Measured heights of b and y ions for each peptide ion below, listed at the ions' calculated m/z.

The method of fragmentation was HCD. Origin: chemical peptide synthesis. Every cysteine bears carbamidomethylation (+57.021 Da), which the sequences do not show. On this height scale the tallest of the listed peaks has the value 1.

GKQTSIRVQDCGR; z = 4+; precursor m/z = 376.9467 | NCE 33
- 734.325 <0.140> y6
- 635.257 <0.060> y5
- 545.775 <0.310> y9(2+)
- 507.198 <0.250> y4
- 502.262 <0.750> b5
- 445.717 <0.350> y7(2+)
- 435.761 <0.060> b8(2+)
- 415.230 <0.080> b4
- 392.171 <0.850> y3
- 386.227 <0.120> b7(2+)
- 314.182 <0.180> b3
- 232.140 <1.000> y2
- 196.589 <0.050> y3(2+)
- 186.124 <0.470> b2
- 175.119 <0.530> y1

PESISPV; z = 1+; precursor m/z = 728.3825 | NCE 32
- 611.304 <0.040> b6
- 514.251 <0.450> b5
- 427.219 <0.220> b4
- 314.135 <1.000> b3
- 302.171 <0.370> y3
- 227.103 <0.540> b2
- 215.139 <0.550> y2

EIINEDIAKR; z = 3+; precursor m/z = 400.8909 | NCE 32
- 845.448 <0.720> y7
- 731.405 <0.730> y6
- 602.362 <1.000> y5
- 599.304 <0.040> b5
- 487.335 <0.650> y4
- 479.769 <0.170> y8(2+)
- 423.227 <0.840> y7(2+)
- 374.251 <0.700> y3
- 366.206 <0.200> y6(2+)
- 303.214 <0.150> y2
- 301.685 <0.110> y5(2+)
- 244.171 <0.140> y4(2+)
- 243.134 <0.080> b2
- 187.629 <0.030> y3(2+)
- 175.119 <0.660> y1

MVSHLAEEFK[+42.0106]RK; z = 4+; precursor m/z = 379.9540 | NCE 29
- 1062.594 <0.150> y8
- 949.510 <0.350> y7
- 878.473 <0.230> y6
- 749.430 <0.320> y5
- 643.846 <0.400> y10(2+)
- 620.388 <0.370> y4
- 600.330 <0.310> y9(2+)
- 531.801 <0.940> y8(2+)
- 475.259 <1.000> y7(2+)
- 473.319 <0.310> y3
- 462.589 <0.150> y11(3+)
- 439.740 <0.300> y6(2+)
- 429.567 <0.770> y10(3+)
- 400.556 <0.930> y9(3+)
- 375.219 <0.250> y5(2+)
- 354.870 <0.010> y8(3+)
- 320.168 <0.050> b6(2+)
- 310.698 <0.380> y4(2+)
- 303.214 <0.130> y2
- 231.116 <0.050> b2
- 228.107 <0.010> b4(2+)
- 147.113 <0.130> y1

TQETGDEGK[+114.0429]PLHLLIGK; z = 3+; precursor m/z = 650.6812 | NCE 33
- 1189.742 <0.070> y10
- 890.582 <1.000> y8
- 860.965 <0.300> y15(2+)
- 796.444 <0.320> y14(2+)
- 745.920 <0.240> y13(2+)
- 717.409 <0.060> y12(2+)
- 680.445 <0.140> y6
- 659.896 <0.110> y11(2+)
- 595.374 <0.050> y10(2+)
- 566.864 <0.060> y9(2+)
- 543.386 <0.170> y5
- 445.795 <0.060> y8(2+)
- 430.302 <0.200> y4
- 359.156 <0.140> b3
- 317.218 <0.260> y3
- 230.114 <0.820> b2
- 204.134 <0.550> y2
- 147.113 <0.220> y1

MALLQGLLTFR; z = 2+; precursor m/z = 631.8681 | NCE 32
- 1060.651 <0.030> y9
- 947.567 <0.120> y8
- 834.483 <0.310> y7
- 706.425 <1.000> y6
- 649.403 <0.090> y5
- 536.319 <0.210> y4
- 429.253 <0.050> b4
- 423.235 <0.150> y3
- 322.187 <0.070> y2
- 316.169 <0.770> b3
- 203.085 <0.840> b2
- 175.119 <0.250> y1

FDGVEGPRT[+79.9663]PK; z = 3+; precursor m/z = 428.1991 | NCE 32
- 864.398 <0.060> y7
- 735.355 <0.130> y6
- 568.261 <0.190> y10(2+)
- 510.747 <0.300> y9(2+)
- 432.702 <0.060> y7(2+)
- 368.181 <0.100> y6(2+)
- 320.124 <0.080> b3
- 263.103 <0.120> b2
- 244.166 <1.000> y2
- 147.113 <0.580> y1

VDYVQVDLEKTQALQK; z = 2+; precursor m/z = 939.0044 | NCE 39
- 1173.647 <0.110> y10
- 1058.620 <0.070> y9
- 945.536 <0.110> y8
- 816.494 <0.120> y7
- 688.399 <0.200> y6
- 605.293 <0.110> b5
- 587.351 <0.090> y5
- 477.234 <0.160> b4
- 459.293 <0.150> y4
- 388.255 <0.080> y3
- 378.166 <1.000> b3
- 275.171 <0.120> y2
- 215.103 <0.450> b2
- 147.113 <0.200> y1

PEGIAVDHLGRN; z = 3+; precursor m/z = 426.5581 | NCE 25
- 881.459 <0.080> y8
- 819.400 <0.020> b8
- 810.422 <0.060> y7
- 711.353 <0.170> y6
- 682.341 <0.110> b7
- 596.326 <0.130> y5
- 590.807 <0.630> y11(2+)
- 567.314 <0.030> b6
- 526.286 <1.000> y10(2+)
- 497.775 <0.080> y9(2+)
- 468.245 <0.100> b5
- 466.745 <0.050> b9(2+)
- 459.267 <0.350> y4
- 441.233 <0.390> y8(2+)
- 410.203 <0.240> b8(2+)
- 405.714 <0.120> y7(2+)
- 397.208 <0.090> b4
- 356.180 <0.120> y6(2+)
- 346.183 <0.370> y3
- 298.667 <0.280> y5(2+)
- 284.124 <0.090> b3
- 227.103 <0.330> b2
- 133.061 <0.010> y1

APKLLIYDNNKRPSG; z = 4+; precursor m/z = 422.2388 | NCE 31
- 1050.496 <0.090> y9
- 887.433 <0.128> y8
- 772.406 <0.103> y7
- 759.425 <0.077> y13(2+)
- 695.378 <0.231> y12(2+)
- 658.363 <0.090> y6
- 638.836 <0.141> y11(2+)
- 582.294 <0.295> y10(2+)
- 544.320 <0.090> y5
- 538.970 <0.115> y14(3+)
- 525.752 <1.000> y9(2+)
- 523.360 <0.346> b5
- 506.619 <0.051> y13(3+)
- 444.220 <0.295> y8(2+)
- 416.225 <0.141> y4
- 410.276 <0.205> b4
- 386.707 <0.179> y7(2+)
- 329.685 <0.038> y6(2+)
- 297.192 <0.038> b3
- 260.124 <0.115> y3
- 169.097 <0.141> b2
- 163.071 <0.038> y2

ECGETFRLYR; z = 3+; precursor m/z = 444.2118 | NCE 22
- 601.293 <0.050> y9(2+)
- 521.277 <1.000> y8(2+)
- 492.767 <0.090> y7(2+)
- 428.245 <0.290> y6(2+)
- 377.722 <0.050> y5(2+)
- 304.187 <0.020> y4(2+)
- 290.081 <0.020> b2

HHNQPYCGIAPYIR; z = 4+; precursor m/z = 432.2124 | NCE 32
- 994.395 <0.130> b8
- 777.343 <0.080> b6
- 776.362 <0.010> b13(2+)
- 619.356 <0.280> y5
- 548.319 <1.000> y4
- 517.227 <0.480> b4
- 497.701 <0.230> b8(2+)
- 469.190 <0.090> b7(2+)
- 451.266 <0.300> y3
- 389.168 <0.140> b3
- 310.182 <0.030> y5(2+)
- 307.643 <0.130> b5(2+)
- 288.203 <0.090> y2
- 275.125 <0.090> b2
- 274.663 <0.350> y4(2+)
- 259.117 <0.140> b4(2+)
- 195.088 <0.010> b3(2+)
- 175.119 <0.160> y1

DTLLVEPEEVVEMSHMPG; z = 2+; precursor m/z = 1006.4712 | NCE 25
- 1569.692 <0.060> y14
- 1470.624 <0.290> y13
- 1341.581 <0.780> y12
- 1244.529 <0.030> y11
- 1224.636 <0.020> b11
- 1125.567 <0.040> b10
- 1115.486 <0.030> y10
- 1026.499 <0.020> b9
- 986.443 <0.040> y9
- 968.955 <0.020> b17(2+)
- 898.434 <0.040> y16(2+)
- 887.375 <0.100> y8
- 841.892 <0.100> y15(2+)
- 788.307 <0.090> y7
- 785.350 <0.020> y14(2+)
- 735.816 <0.050> y13(2+)
- 671.361 <0.450> b6
- 659.264 <0.080> y6
- 542.318 <0.670> b5
- 528.224 <0.060> y5
- 443.250 <1.000> b4
- 441.191 <0.060> y4
- 330.166 <0.500> b3
- 304.133 <0.030> y3
- 217.082 <0.040> b2
- 173.092 <0.180> y2